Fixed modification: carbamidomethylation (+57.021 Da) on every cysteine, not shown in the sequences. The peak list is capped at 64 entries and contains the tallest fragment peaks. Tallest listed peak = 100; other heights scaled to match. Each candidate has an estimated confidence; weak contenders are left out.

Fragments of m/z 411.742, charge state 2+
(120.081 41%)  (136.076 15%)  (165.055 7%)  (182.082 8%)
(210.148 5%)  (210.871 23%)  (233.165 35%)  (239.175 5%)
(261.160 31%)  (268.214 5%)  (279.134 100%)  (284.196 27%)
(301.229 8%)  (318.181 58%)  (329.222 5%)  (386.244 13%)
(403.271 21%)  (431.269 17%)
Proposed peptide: FLGLLPY, very strong
Formula: C43H63N7O9; Backbone bonds with an ion: 5 of 6; From protein: Small ribosomal subunit protein bS18 (rpsR, Q57ER3); Observed mass: 821.469 Da; Residues the ladder does not order: F1-L2
Marked peaks:
120.081  imm. F
136.076  imm. Y
182.082  y1
233.165  a2
261.160  b2
279.134  y2
284.196  int. LGL
318.181  b3
403.271  a4
431.269  b4

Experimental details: Organism(s): Brucella abortus. Experimental condition: strain: 104-M; material: cells. Protein digestion was performed with trypsin. Instrument | Q Exactive.